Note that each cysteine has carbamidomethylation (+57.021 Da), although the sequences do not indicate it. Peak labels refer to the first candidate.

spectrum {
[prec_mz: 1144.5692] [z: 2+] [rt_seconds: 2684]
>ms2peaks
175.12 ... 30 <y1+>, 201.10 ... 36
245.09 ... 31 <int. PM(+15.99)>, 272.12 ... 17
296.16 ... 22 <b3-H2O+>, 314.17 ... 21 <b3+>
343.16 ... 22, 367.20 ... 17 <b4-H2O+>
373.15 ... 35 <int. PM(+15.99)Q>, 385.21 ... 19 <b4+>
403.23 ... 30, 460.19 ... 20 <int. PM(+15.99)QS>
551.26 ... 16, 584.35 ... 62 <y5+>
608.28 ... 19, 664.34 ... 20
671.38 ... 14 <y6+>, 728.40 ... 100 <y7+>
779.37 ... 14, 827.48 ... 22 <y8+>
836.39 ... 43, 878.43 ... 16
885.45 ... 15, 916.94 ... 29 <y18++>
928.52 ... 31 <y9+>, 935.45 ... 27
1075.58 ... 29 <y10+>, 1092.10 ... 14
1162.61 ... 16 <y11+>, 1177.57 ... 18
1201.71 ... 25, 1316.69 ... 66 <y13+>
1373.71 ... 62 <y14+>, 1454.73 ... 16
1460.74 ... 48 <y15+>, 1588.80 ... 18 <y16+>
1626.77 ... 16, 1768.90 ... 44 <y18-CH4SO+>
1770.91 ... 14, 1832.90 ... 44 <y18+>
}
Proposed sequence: EALAAPM(+15.99)QSGPGSFTVGSPAQLR
How sure: confident
Modified residues: oxidation on M7
Formula: C98H158N28O33S
Calculated monoisotopic mass: 2287.1267 Da
Backbone bonds with an ion: 15 of 22
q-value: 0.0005
From protein: Serine/threonine-protein kinase WNK2 (Wnk2, Q3UH66)
Residues: 1644-1666
Taxon: Mus musculus
Observed mass: 2287.124 Da

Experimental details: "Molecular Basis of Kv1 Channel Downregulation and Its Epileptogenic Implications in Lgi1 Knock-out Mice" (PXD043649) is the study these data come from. The specimen is from Mus musculus. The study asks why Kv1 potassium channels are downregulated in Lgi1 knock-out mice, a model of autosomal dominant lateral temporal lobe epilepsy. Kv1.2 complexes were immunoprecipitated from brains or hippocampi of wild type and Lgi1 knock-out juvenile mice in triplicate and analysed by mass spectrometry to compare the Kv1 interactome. Conditions of this sample: extract: anti-Kv1.2 immunoprecipitate (CHAPS-solubilised). enzyme=trypsin. The measurements were made on Q Exactive.